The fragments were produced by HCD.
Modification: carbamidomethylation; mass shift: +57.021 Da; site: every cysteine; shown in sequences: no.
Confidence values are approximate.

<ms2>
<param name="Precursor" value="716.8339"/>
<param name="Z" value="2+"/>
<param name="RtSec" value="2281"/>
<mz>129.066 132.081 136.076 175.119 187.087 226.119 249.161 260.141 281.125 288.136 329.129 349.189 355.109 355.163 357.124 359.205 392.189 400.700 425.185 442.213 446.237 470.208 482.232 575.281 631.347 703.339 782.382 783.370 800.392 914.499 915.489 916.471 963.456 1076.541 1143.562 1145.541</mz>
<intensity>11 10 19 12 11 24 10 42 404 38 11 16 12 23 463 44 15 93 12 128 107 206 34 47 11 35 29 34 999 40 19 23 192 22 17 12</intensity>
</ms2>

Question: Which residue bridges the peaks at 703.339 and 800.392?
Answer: The distance between the peaks is 97.053, which fits the residue mass of proline (P), 97.053.

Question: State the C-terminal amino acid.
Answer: R, that is, arginine.

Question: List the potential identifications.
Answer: (pyro)-QGGMLYPQESPSR
How sure: 0.99
Runners-up: nothing close

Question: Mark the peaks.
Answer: 136.076: Imm-Y | 175.119: y1+ | 226.119: int PQ | 329.129: a4+ | 355.163: int PQE | 357.124: b4+ | 359.205: y3+ | 392.189: y7-NH3++ | 400.700: y7++ | 442.213: a5+ | 446.237: y4+ | 470.208: b5+ | 482.232: y8++ | 575.281: y5+ | 703.339: y6+ | 782.382: y7-H2O+ | 783.370: y7-NH3+ | 800.392: y7+ | 963.456: y8+ | 1076.541: y9+

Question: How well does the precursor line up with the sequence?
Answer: Theoretical m/z = 716.8299, thus error = +5.6 ppm.

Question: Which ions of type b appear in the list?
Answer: b4 and b5.

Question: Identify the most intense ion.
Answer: m/z: 800.392 | Ion: y7+ | Description: the last 7 residues (PQESPSR), charge 1+